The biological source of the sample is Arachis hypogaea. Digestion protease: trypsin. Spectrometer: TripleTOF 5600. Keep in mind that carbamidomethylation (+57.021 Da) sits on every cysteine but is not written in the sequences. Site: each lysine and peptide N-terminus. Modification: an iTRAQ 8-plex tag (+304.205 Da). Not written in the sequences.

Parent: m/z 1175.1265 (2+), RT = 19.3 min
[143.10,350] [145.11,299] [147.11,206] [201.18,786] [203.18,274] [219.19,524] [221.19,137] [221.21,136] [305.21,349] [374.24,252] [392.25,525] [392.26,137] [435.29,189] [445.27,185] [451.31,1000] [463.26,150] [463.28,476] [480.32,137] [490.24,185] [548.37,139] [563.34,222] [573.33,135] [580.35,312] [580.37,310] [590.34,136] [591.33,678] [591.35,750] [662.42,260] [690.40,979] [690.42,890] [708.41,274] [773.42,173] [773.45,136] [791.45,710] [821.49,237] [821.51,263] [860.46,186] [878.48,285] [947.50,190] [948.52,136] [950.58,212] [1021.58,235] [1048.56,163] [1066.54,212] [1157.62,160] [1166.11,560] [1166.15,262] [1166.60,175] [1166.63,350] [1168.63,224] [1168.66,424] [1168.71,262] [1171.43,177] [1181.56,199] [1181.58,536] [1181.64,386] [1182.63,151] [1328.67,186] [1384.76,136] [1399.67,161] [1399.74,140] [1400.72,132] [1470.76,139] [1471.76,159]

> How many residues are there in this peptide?
The peptide has 16 residues.

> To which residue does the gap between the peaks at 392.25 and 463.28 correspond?
The peaks are 71.03 apart, matching alanine (A) with residue mass 71.04.

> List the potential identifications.
SAQVTSSTDFAELQEK
Confidence in the match: secure
Also possible: none in contention

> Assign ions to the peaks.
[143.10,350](n/a) [145.11,299](n/a) [147.11,206](n/a) [201.18,786](n/a) [203.18,274](n/a) [219.19,524](n/a) [221.19,137](n/a) [221.21,136](n/a) [305.21,349](cleaved tag) [374.24,252](n/a) [392.25,525](b1) [392.26,137](n/a) [435.29,189](a2) [445.27,185](b2-18) [451.31,1000](y1) [463.26,150](n/a) [463.28,476](b2) [480.32,137](n/a) [490.24,185](n/a) [548.37,139](n/a) [563.34,222](a3) [573.33,135](b3-18) [580.35,312](n/a) [580.37,310](y2) [590.34,136](n/a) [591.33,678](n/a) [591.35,750](b3) [662.42,260](n/a) [690.40,979](n/a) [690.42,890](b4) [708.41,274](y3) [773.42,173](n/a) [773.45,136](b5-18) [791.45,710](b5) [821.49,237](n/a) [821.51,263](y4) [860.46,186](b6-18) [878.48,285](b6) [947.50,190](b7-18) [948.52,136](n/a) [950.58,212](n/a) [1021.58,235](y6) [1048.56,163](b8-18) [1066.54,212](n/a) [1157.62,160](n/a) [1166.11,560](precursor-18^2) [1166.15,262](n/a) [1166.60,175](precursor-17^2) [1166.63,350](n/a) [1168.63,224](n/a) [1168.66,424](y7) [1168.71,262](n/a) [1171.43,177](n/a) [1181.56,199](n/a) [1181.58,536](b9) [1181.64,386](n/a) [1182.63,151](n/a) [1328.67,186](b10) [1384.76,136](n/a) [1399.67,161](n/a) [1399.74,140](n/a) [1400.72,132](n/a) [1470.76,139](n/a) [1471.76,159](y10)

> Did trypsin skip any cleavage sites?
Count: 0.

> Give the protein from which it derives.
ATP citrate synthase (Ahy_A05g025243, A0A445D8E6), residues 40 to 55.

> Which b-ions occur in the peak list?
b1, b2, b3, b4, b5, b6, b9 and b10.

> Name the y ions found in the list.
y1, y2, y3, y4, y6, y7 and y10.